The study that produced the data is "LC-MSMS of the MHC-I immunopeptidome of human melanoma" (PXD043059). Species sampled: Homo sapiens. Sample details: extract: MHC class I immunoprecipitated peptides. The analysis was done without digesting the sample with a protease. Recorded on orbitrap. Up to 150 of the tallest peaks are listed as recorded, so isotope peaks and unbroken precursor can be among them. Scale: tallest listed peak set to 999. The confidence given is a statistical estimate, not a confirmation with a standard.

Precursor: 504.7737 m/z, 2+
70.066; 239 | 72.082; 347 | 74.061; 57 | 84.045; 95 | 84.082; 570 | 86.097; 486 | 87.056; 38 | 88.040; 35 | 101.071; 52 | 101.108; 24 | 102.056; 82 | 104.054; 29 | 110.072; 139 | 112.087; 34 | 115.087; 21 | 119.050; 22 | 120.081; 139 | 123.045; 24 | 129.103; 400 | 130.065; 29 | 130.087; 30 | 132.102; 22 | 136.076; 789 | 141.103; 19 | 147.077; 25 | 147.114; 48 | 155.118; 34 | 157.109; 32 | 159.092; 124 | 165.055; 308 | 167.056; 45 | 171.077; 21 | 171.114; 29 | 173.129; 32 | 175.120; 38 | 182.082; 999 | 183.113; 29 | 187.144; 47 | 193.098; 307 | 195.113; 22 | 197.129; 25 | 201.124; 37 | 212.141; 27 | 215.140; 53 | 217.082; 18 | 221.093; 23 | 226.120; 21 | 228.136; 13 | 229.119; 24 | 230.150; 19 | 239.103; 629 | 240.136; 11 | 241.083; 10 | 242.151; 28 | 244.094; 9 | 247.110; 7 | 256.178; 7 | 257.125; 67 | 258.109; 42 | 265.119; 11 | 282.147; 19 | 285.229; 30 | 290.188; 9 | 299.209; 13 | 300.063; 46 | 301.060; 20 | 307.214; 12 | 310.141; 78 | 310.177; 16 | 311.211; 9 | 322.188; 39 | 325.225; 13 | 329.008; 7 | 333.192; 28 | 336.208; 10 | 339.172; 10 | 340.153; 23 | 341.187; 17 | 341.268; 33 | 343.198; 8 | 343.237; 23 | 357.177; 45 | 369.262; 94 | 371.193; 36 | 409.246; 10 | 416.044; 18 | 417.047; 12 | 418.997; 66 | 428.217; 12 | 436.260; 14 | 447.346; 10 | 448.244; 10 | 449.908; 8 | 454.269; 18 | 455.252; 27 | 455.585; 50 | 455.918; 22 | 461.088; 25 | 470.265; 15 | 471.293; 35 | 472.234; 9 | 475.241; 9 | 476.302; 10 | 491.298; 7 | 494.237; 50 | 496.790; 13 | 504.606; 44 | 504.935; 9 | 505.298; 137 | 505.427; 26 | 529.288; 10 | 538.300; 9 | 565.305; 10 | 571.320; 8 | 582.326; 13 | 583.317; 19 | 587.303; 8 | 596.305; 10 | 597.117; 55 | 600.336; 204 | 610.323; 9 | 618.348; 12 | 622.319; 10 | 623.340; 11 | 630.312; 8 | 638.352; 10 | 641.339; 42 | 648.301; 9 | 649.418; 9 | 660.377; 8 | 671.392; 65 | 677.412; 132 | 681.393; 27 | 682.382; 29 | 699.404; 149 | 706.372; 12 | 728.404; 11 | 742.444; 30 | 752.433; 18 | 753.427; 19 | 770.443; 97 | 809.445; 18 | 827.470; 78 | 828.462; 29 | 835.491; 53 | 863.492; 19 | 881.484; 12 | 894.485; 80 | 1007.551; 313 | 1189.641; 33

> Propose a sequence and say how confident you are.
#1 KTIQEVAGY - confident

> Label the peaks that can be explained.
72.08: imm(V), 74.06: imm(T), 84.05: imm(E-H2O), 84.08: imm(K-NH3), 86.10: imm(L/I), 101.07: imm(Q), 101.11: a1, 102.06: imm(E), 136.08: imm(Y), 171.11: internal VA, 182.08: y1, 187.14: internal TI-CO, 197.13: internal TI-H2O, 201.12: internal EV-CO, 212.14: b2-H2O, 215.14: internal TI, 221.09: y2-H2O, 228.14: internal VAG, 229.12: internal EV, 230.15: b2, 239.10: y2, 242.15: internal IQ, 258.11: internal QE, 310.14: y3, 325.23: b3-H2O, 343.20: internal TIQ, 343.24: b3, 357.18: internal QEV, 371.19: internal IQE, 428.22: internal QEVA, 454.27: b4-NH3, 470.27: internal IQEV, 471.29: b4, 582.33: b5-H2O, 600.34: b5, 648.30: y6-H2O, 681.39: b6-H2O, 682.38: b6-NH3, 699.40: b6, 742.44: a7, 752.43: b7-H2O, 770.44: b7, 827.47: b8